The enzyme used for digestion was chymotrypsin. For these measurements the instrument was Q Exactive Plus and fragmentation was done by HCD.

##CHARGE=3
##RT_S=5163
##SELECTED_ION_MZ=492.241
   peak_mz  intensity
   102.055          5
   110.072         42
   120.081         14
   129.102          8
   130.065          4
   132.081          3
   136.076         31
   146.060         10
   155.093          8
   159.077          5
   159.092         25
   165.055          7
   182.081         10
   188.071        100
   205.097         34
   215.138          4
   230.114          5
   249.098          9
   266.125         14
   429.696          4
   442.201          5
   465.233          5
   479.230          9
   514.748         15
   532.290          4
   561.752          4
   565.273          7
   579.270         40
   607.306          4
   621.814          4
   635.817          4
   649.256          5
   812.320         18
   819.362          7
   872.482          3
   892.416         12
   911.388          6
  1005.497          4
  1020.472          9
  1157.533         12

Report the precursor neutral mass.
Subtract 1.00728 from the m/z and multiply the result by 3: 1473.701 Da.

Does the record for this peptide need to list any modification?
The answer is no.

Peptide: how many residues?
It has 12 residues.

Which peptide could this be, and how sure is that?
HQSSDRFVAELW
Assignment confidence: 0.99
Alternatives: none found

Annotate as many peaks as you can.
102.055: imm(E), 110.072: imm(H), 120.081: imm(F), 159.092: imm(W), 205.097: y1, 249.098: b2-NH3, 266.125: b2, 429.696: b7²⁺, 479.230: b8²⁺, 514.748: b9²⁺, 579.270: b10²⁺, 635.817: b11²⁺, 1157.533: b10

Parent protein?
Myosin-10 (MYH10, P35580), residues 608 to 619.

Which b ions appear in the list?
b2, b7, b8, b9, b10 and b11.

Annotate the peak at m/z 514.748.
m/z 514.748 is b9²⁺: the first 9 residues (HQSSDRFVA), charge 2+.